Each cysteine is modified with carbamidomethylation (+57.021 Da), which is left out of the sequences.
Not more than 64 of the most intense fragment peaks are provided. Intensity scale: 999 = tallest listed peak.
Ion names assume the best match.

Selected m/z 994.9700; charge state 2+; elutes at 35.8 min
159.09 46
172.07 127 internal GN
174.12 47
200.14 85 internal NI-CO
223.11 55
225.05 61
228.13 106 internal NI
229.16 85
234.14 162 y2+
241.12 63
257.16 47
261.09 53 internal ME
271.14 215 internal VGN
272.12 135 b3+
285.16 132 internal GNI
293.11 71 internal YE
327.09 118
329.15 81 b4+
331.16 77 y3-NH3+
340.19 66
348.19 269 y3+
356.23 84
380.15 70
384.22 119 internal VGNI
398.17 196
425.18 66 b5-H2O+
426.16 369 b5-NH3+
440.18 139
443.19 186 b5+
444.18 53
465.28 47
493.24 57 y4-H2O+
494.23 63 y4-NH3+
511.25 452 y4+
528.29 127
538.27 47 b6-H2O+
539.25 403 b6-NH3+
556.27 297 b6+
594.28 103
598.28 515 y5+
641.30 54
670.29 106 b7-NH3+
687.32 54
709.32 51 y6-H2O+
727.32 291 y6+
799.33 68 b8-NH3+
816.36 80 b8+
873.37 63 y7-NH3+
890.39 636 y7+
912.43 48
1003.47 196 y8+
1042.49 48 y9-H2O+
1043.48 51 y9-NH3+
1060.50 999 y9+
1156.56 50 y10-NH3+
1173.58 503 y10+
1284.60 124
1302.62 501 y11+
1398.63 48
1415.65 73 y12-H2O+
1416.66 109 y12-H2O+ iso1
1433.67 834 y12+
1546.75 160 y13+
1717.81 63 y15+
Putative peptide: GDVGNIMELGIYESYNSK (0.99)
Mods: none
Calculated monoisotopic mass: 1987.9197 Da
Intensity explained: 84%
Cleavages seen: 14 of 17
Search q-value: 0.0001
Measured neutral mass: 1987.925 Da

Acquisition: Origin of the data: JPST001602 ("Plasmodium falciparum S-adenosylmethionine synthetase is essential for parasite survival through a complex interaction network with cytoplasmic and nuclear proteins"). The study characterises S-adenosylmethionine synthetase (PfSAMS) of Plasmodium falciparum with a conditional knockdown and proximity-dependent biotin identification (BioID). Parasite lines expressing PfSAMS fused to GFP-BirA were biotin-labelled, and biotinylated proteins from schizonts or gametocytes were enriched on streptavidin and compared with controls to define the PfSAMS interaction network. Conditions of this sample: organism: Plasmodium falciparum; strain: NF54; extract: streptavidin pull-down of biotinylated proteins; method: nanoLC-MS/MS Orbitrap Exploris 480 DDA positive mode. Digestion enzyme: trypsin. MS/MS fragmentation: HCD.